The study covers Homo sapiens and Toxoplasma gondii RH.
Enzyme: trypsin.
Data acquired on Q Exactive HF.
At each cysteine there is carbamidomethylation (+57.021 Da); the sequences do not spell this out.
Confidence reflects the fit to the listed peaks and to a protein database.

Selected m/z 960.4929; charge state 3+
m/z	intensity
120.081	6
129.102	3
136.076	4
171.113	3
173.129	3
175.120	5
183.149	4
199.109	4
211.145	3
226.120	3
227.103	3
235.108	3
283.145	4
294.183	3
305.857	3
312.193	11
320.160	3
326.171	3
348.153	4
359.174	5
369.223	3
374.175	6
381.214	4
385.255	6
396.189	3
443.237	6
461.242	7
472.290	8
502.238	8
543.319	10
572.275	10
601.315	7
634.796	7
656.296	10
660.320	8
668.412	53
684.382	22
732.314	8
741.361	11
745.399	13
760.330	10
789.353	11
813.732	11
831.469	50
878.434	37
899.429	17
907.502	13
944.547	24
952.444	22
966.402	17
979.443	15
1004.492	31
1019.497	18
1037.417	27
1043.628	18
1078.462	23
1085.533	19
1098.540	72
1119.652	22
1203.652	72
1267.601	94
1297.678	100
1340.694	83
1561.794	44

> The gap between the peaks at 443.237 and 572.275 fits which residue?
The separation is 129.038, consistent with glutamate (E) at residue mass 129.043.

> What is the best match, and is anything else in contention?
TPIMELSTFEGLGYHCVIYPVSPLR
Assignment confidence: confident

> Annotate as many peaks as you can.
120.081 = imm. F, 136.076 = imm. Y, 171.113 = a2, 175.120 = y1, 199.109 = b2, 294.183 = b3-18, 312.193 = b3, 374.175 = int(IME), 385.255 = y3, 443.237 = b4, 472.290 = y4, 572.275 = b5, 668.412 = y6, 831.469 = y7, 944.547 = y8, 1043.628 = y9, 1203.652 = y10, 1340.694 = y11
Further peaks fit a co-eluting peptide: NMITGTSQADVALLVVPAEAGGFEGAFSK (3+), giving 359.174 = b3, 381.214 = y3, 899.429 = y9, 1267.601 = y13